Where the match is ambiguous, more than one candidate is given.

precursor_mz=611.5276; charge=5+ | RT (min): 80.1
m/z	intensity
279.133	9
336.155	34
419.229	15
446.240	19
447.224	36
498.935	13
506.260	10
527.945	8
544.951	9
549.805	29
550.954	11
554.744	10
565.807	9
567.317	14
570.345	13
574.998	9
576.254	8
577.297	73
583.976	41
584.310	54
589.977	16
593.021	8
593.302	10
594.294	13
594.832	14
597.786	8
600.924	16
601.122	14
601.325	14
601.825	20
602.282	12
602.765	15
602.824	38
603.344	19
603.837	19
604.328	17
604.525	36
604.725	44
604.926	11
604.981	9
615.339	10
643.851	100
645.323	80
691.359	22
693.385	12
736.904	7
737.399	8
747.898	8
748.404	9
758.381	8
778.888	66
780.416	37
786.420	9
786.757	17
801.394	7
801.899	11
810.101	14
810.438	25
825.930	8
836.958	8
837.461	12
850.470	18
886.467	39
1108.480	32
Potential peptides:
1) GGKANPTADDVNKILSSVGVEAEAEKVNKL (0.90)
Formula: C130H221N37O47
Monoisotopic mass: 3052.6041 Da
Intensity explained: 26%
Protein: Uncharacterized protein (CHLRE_02g143050v5, A8J0R4)
Protein positions: 13-42
Residues the ladder does not order: G1-T7, D9-I14, E21-L30
Ion assignments: y12++ = 643.851, y15++ = 780.416, y23+++ isotope = 810.438, b14++ = 691.359, y22+++ isotope = 786.757, b18+++ = 589.977, y23+++ = 810.101, b15+++ = 498.935, y13++ = 693.385, y16++ isotope = 837.461, y11++ = 615.339, b15++ isotope = 748.404, y22+++ = 786.420, y10++ = 565.807, y16++ = 836.958, b17-H2O++ = 825.930, y14++ isotope = 737.399, b16+++ = 527.945, b15++ = 747.898, y14++ = 736.904

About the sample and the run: The specimen is from Chlamydomonas reinhardtii. Co-fractionation and crosslinking mass spectrometry to discover conserved protein complexes in Chlamydomonas reinhardtii. A native cell extract was separated by size exclusion chromatography. Each fraction was crosslinked with DSSO and digested with trypsin or chymotrypsin, and each digest was run twice. Experimental condition: run type: fraction series; strain: UTEX 90; material: whole-cell native extract; treatment: DSSO crosslinking (0.5 mM, 1 hour); extract: size exclusion chromatography fraction of native extract; fraction: SEC fraction 14. Protein digestion was performed with chymotrypsin. Setup: Orbitrap Fusion Lumos, CID.